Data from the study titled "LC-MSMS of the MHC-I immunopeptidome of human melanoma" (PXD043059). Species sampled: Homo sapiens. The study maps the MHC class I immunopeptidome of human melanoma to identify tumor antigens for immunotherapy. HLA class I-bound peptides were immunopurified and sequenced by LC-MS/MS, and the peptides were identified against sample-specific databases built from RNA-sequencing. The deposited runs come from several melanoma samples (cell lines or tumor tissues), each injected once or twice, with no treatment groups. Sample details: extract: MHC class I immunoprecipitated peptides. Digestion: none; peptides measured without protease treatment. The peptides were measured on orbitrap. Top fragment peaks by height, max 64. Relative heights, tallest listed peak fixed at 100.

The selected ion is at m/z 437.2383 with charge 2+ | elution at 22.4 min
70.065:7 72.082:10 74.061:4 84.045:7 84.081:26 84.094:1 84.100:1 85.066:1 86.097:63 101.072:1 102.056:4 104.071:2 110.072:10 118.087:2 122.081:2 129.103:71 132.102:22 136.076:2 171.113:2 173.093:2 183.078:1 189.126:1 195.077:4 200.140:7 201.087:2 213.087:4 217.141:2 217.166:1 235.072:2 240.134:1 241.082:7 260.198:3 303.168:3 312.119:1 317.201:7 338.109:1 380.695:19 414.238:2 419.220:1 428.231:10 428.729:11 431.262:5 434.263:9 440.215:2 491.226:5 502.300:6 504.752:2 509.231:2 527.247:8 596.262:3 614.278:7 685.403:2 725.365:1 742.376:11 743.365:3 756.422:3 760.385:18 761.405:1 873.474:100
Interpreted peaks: 132.102: y1+ | 260.198: y2+ | 434.263: y4+ | 317.201: y6++ | 241.082: b2+ | 312.119: b3+ | 440.215: b4+ | 527.247: b5+ | 614.278: b6+ | 742.376: b7+ | 509.231: b5-H2O+ | 84.045: a1+ | 213.087: a2+ | 428.231: parent-H2O++ | 428.729: parent-NH3++ | 873.474: parent+ | 303.168: int. KSS | 431.262: int. KSSK | 84.081: imm. K-NH3 | 86.097: imm. L/I | 101.072: imm. Q | 102.056: imm. E
Peptide: (-17.03)-QEAKSSKI, 99%
PTMs: cyclisation to pyroglutamate on the N-terminus; Calculated mass: 872.4603 Da; Intensity explained: 61%; Backbone bonds with an ion: 6 of 7; Precursor neutral mass: 872.462 Da